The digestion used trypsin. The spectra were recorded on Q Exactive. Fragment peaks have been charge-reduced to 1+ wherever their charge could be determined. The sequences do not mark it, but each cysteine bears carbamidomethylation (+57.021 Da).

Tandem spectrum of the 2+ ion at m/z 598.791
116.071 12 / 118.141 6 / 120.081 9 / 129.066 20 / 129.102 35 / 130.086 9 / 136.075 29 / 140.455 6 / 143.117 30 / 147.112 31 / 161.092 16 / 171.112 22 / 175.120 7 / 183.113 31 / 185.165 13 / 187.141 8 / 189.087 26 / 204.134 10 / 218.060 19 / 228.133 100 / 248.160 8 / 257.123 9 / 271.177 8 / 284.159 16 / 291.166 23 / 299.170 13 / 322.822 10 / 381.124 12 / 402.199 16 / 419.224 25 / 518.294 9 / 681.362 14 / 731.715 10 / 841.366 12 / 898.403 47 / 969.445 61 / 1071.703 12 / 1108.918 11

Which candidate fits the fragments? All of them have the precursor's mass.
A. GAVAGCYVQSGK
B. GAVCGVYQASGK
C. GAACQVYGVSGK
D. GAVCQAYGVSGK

A fits best.

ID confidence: 99%
Peak identities:
ion	m/z
b2	129.066
y1-H2O	129.102
y1-NH3	130.086
imm. Y	136.075
int. AV-CO	143.117
y1	147.112
int. AV	171.112
y2	204.134
int. GC	218.060
b3	228.133
a4	271.177
y3	291.166
b4	299.170
int. GCY	381.124
y4-NH3	402.199
y4	419.224
y5	518.294
y6	681.362
y8	898.403
y9	969.445